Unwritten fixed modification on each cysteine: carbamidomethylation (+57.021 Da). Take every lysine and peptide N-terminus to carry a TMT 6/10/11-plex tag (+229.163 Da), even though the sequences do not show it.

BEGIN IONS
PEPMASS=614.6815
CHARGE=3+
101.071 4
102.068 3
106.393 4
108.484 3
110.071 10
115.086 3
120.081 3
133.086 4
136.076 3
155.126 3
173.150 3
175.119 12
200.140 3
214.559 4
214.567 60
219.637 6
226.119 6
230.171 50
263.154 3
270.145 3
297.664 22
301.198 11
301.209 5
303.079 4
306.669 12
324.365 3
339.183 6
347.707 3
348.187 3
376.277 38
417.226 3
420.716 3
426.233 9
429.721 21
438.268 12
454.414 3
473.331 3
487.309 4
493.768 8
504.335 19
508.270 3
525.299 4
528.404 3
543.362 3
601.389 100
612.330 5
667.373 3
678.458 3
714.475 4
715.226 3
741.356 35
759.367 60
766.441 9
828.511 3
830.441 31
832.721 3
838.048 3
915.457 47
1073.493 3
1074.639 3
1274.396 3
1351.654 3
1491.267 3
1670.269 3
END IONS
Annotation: y1 at 376.277 | y2 at 504.335 | y3 at 601.389 | y3 2+ at 301.198 | y4 at 714.475 | y5 at 828.511 | b1 at 301.209 | b2 at 438.268 | b2 2+ at 219.637 | b3 at 525.299 | b3 2+ at 263.154 | b4 at 612.330 | b4 2+ at 306.669 | b5 at 759.367 | b6 2+ at 429.721 | b7 at 915.457 | y2-NH3 at 487.309 | b4-H2O 2+ at 297.664 | b5-H2O at 741.356 | b6-H2O 2+ at 420.716 | int PQ at 226.119 | immonium Q at 101.071 | immonium H at 110.071 | intact tag at 230.171
Shortlist:
#1 AHSSM(ox)VGVNLPQK - 0.99
Mass error: -0.4 ppm; Share of listed intensity explained: 67%; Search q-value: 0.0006; Protein's organism: Homo sapiens; Neutral mass: 1841.023 Da; Residues whose order the peaks leave open: none

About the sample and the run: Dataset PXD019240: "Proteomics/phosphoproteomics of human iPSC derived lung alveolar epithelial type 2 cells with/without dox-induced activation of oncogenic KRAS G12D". Sampled organism(s): Homo sapiens. Conditions of this sample: strain: iPSC line with NKX2-1 GFP and SFTPC tdTomato reporters; material: iPSC-derived alveolar epithelial type 2 cells; genotype: doxycycline-inducible KRAS G12D in AAVS1; extract: whole proteome; tmt mix: doxycycline vs vehicle. Digested with trypsin. Instrument: Q Exactive HF-X. The software merged each recognised isotope cluster into one peak at charge 1.